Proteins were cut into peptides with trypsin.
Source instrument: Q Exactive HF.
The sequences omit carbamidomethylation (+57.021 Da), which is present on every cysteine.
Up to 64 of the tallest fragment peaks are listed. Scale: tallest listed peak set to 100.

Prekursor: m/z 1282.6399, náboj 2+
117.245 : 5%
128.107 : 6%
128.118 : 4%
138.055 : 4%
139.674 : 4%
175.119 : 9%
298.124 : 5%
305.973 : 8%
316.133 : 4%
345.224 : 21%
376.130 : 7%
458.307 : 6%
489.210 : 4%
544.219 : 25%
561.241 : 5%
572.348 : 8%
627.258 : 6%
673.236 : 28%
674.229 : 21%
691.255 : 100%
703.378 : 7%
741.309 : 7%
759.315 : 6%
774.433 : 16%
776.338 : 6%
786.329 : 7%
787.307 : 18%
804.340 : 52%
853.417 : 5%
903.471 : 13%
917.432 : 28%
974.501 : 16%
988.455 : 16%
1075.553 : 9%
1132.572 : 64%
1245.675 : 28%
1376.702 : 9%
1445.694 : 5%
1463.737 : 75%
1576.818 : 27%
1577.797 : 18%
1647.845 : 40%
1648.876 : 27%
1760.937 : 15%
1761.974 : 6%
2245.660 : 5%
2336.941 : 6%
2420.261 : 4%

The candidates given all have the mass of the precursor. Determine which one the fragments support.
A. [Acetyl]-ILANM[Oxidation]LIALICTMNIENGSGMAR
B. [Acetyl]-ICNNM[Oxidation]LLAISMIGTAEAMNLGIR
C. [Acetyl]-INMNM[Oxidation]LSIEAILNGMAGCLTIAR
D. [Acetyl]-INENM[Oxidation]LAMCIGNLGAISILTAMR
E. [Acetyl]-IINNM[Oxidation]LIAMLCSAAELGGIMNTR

B
Matched ions (b and y): 1 for A, 21 for B, 1 for C, 1 for D and 2 for E.

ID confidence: 0.90
Peak labels:
y1	175.12
y3	345.22
y4	458.31
y5	572.35
y7	774.43
y8	903.47
y9	974.50
y10	1075.55
y11	1132.57
y12	1245.68
y13	1376.70
y14	1463.74
y15	1576.82
y16	1647.85
y17	1760.94
b2	316.13
b4	544.22
b5	691.26
b6	804.34
b7	917.43
b8	988.46
b2-H2O	298.12
b5-CH4SO	627.26
b5-H2O	673.24
b5-NH3	674.23
b6-H2O	786.33
b6-NH3	787.31
b7-CH4SO	853.42
a1	128.11
a6	776.34
internal NNM[Oxidation]	376.13
internal NNM[Oxidation]L	489.21